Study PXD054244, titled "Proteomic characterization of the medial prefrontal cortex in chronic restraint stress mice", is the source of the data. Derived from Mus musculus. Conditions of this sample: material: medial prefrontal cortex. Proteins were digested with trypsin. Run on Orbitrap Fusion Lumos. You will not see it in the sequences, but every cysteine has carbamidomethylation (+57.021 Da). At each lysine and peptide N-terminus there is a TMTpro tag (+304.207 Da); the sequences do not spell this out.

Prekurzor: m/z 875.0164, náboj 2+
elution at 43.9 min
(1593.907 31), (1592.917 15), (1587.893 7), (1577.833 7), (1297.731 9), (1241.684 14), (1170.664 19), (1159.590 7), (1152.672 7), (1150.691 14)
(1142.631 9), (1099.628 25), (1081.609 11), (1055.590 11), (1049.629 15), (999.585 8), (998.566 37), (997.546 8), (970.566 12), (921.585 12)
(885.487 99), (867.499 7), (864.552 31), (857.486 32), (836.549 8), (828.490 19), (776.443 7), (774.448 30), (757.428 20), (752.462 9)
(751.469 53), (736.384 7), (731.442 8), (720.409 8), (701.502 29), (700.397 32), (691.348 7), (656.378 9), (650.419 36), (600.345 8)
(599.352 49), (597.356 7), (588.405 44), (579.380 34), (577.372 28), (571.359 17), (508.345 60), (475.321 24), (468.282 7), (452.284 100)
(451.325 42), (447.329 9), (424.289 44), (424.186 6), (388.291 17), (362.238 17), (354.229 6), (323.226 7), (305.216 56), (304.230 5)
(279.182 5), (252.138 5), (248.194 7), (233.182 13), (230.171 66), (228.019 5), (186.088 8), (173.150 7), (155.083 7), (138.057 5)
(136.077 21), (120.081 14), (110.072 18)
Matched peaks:
| m/z | ion |
|---|---|
| 451.325 | y1 |
| 508.345 | y2 |
| 579.380 | y3 |
| 650.419 | y4 |
| 751.469 | y5 |
| 864.552 | y6 |
| 1049.629 | y8 |
| 1150.691 | y9 |
| 1297.731 | y10 |
| 452.284 | b1 |
| 599.352 | b2 |
| 700.397 | b3 |
| 757.428 | b4 |
| 885.487 | b5 |
| 998.566 | b6 |
| 1099.628 | b7 |
| 1170.664 | b8 |
| 1241.684 | b9 |
| 1081.609 | b7-H2O |
| 424.289 | a1 |
| 571.359 | a2 |
| 857.486 | a5 |
| 970.566 | a6 |
| 186.088 | internal-GQ |
| 120.081 | immonium F |
| 305.216 | whole tag |
Candidate: FFTGQITAAGK
Reliability: 99%
Chemical formula: C69[13C]14H131N15[15N]4O21; Theoretical neutral mass: 1748.0118 Da; Precursor mass error: +3.7 ppm; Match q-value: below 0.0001; Protein match: NAD(P) transhydrogenase, mitochondrial (Nnt, Q61941); Species: Mus musculus; Neutral mass: 1748.018 Da; Order not shown by the fragments: none